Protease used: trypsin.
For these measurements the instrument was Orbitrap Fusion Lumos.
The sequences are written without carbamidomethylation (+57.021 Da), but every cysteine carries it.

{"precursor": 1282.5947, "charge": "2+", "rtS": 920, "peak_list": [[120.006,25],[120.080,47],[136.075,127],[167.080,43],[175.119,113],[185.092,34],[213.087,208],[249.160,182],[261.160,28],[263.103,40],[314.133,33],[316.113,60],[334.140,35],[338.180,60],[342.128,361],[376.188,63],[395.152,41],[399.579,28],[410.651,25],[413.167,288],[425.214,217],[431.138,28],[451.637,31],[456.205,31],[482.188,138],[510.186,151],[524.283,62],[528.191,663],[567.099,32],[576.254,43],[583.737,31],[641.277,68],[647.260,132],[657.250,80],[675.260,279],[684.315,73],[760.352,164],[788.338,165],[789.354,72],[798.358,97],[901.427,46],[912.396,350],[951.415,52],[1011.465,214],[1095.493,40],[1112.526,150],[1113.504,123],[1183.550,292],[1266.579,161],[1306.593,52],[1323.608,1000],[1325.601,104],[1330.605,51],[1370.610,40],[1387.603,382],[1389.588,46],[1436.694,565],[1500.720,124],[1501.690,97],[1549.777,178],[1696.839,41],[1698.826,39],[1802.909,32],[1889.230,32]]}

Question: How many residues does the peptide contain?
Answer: 22 residues in total.

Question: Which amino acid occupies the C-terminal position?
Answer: That is arginine (R).

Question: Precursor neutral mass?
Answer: M = (m/z − 1.00728) × 2 = 2563.175 Da.

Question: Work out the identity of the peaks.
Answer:
  175.119 y1+ +R
  338.180 y2+ +Y
  425.214 y3+ +S
  524.283 y4+ +V
  684.315 y5+ +C
  798.358 y6+ +N
  912.396 y7+ +N
  1011.465 y8+ +V
  1112.526 y9+ +T
  1183.550 y10+ +A
  1330.605 y11+ +M(+15.99)
  1387.603 y12+ +G
  1500.720 y13+ +L
  951.415 b8+
  1095.493 y9-NH3+
  1323.608 y12-CH4SO+
  1370.610 y12-NH3+
  1436.694 y13-CH4SO+
  1549.777 y14-CH4SO+
  1696.839 y15-CH4SO+
  249.160 a2+
  316.113 DEA internal
  334.140 ADF internal
  342.128 PDE internal
  376.188 DFL internal
  413.167 PDEA internal
  431.138 DEAD internal
  528.191 PDEAD internal
  675.260 PDEADF internal
  120.080 F immonium
  136.075 Y immonium

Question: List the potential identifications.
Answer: YIPDEADFLLGM(+15.99)ATVNNCVSYR (99%)

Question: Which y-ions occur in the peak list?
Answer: y1, y2, y3, y4, y5, y6, y7, y8, y9, y10, y11, y12 and y13.

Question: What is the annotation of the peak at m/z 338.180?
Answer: The peak at m/z 338.180 comes from y2+, that is, the last 2 residues (YR), charge 1+.